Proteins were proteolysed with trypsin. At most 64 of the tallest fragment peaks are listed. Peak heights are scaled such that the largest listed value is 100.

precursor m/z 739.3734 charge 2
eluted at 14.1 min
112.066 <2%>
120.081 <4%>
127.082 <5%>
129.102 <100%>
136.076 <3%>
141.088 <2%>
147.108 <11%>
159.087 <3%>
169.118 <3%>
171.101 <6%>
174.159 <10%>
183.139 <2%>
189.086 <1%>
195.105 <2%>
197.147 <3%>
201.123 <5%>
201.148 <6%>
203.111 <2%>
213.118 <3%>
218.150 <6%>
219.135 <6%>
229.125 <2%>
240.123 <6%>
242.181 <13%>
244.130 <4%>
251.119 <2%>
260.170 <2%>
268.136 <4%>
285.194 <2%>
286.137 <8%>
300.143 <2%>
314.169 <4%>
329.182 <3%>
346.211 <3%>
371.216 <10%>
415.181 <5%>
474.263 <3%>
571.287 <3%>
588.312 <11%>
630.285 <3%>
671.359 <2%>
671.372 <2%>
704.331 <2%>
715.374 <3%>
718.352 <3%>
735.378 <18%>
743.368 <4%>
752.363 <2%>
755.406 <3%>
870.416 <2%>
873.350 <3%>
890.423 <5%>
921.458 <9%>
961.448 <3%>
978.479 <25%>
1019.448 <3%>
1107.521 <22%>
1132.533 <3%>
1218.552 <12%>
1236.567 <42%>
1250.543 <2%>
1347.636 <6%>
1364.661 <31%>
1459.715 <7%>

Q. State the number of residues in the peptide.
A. Its length is 12 residues.

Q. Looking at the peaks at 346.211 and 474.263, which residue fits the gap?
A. The observed gap, 128.052, agrees with the residue mass of glutamine (Q), 128.059.

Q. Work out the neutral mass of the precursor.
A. Computed: 1476.732 Da. Method: (m/z − 1.00728) × 2.

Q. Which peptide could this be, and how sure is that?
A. IKEEGWFNQQAK, confident, 99%

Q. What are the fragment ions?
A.
y1-H2O 129.102
y10 1236.567
y11 1364.661
y8 978.479
y9 1107.521
y6 735.378
y10-H2O 1218.552
y5 588.312
y7 921.458
y2 218.150
y11-NH3 1347.636
y2-NH3 201.123
imm F 120.081
b6 743.368
y4 474.263
y6-NH3 718.352
y8-NH3 961.448
y3 346.211
b9 1132.533
y5-NH3 571.287
y3-NH3 329.182
a6 715.374

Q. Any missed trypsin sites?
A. 1, after K2.

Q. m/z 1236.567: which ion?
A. The annotation at m/z 1236.567 is y10, which stands for the last 10 residues (EEGWFNQQAK), charge 1+.